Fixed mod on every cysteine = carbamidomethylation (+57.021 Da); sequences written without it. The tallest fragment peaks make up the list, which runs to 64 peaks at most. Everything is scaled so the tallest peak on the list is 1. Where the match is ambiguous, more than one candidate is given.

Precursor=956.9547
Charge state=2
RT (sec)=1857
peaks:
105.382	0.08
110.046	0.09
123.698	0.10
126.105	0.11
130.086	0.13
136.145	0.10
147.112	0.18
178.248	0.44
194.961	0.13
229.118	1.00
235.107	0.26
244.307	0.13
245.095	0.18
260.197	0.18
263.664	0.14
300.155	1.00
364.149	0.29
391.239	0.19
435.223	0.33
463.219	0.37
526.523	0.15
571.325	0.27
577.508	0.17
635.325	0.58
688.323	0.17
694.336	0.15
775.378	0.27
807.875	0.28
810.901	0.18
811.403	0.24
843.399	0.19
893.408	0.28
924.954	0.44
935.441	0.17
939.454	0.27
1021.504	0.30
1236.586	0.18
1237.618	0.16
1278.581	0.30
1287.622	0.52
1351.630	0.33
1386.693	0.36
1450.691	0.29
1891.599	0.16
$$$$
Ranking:
1. VEAYVDNTKEEPM(ox)MLK [probable, 90%]
2. VEAYVDNTKEEPMM(ox)LK [outside chance, 10%]
Same sequence; the site is what is uncertain.
Formula: C82H133N19O29S2
Cleavages seen: 12 of 15
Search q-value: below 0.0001
Fragment annotation under the best match:
147.112 y1
260.197 y2
391.239 y3
635.325 y5
893.408 y7
1021.504 y8
1236.586 y10
1351.630 y11
1450.691 y12
229.118 b2
300.155 b3
463.219 b4
1278.581 b11
688.323 b12^2
130.086 y1-NH3
571.325 y5-CH4SO
1287.622 y11-CH4SO
1386.693 y12-CH4SO
435.223 a4
924.954 parent-CH4SO^2
235.107 AY internal
245.095 PM(ox) internal
364.149 EAY internal

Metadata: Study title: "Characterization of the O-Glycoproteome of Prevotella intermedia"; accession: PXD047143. The sample analysed here came from Prevotella intermedia ATCC 25611 = DSM 20706. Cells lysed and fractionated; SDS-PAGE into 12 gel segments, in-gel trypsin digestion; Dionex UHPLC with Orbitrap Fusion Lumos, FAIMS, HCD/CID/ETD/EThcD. Sample details: strain: ATCC 25611. Digestion of the proteins employed trypsin. The mass spectrometer used for acquisition was Orbitrap Fusion Lumos.